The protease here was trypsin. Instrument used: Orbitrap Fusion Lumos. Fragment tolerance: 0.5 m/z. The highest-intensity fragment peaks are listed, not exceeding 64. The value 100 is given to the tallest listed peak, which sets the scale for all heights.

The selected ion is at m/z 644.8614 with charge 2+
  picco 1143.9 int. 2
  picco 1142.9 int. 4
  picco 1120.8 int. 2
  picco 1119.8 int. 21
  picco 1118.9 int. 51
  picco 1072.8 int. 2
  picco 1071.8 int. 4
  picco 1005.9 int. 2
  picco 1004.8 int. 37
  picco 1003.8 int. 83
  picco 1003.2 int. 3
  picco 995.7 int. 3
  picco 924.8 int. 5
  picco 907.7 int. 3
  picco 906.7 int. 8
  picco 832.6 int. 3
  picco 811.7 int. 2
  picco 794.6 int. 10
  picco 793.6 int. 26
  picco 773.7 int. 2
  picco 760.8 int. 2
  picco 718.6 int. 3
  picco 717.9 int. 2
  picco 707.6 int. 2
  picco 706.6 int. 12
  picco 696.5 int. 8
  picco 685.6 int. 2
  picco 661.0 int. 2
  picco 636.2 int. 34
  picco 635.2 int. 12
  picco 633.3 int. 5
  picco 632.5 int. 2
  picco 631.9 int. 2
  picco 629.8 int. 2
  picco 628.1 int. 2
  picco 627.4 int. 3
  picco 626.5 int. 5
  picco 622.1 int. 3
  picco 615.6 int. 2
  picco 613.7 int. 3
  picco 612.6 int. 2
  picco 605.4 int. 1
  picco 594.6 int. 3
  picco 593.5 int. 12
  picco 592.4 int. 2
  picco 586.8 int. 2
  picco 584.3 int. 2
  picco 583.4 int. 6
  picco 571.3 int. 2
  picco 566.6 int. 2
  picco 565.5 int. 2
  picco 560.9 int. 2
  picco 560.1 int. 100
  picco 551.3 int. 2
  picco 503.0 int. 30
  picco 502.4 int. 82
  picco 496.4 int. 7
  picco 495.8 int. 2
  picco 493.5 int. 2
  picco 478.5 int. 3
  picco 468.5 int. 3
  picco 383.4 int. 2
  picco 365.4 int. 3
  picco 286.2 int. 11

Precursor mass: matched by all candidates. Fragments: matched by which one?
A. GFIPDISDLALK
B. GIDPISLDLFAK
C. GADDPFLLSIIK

Answer: B
Compare the matched b and y ions: 1 for A, 19 for B and 1 for C.

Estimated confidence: very strong
Fragment assignments: 286.2: b3, 383.4: b4, 468.5: a5, 496.4: b5, 502.4: y9^2+, 560.1: y10^2+, 583.4: b6, 584.3: b6 isotope, 593.5: y5, 594.6: y5 isotope, 636.2: prec-18^2+, 696.5: b7, 706.6: y6, 707.6: y6 isotope, 793.6: y7, 794.6: y7 isotope, 811.7: b8, 924.8: b9, 1003.8: y9, 1004.8: y9 isotope, 1071.8: b10, 1072.8: b10 isotope, 1118.9: y10, 1119.8: y10 isotope, 1142.9: b11, 1143.9: b11 isotope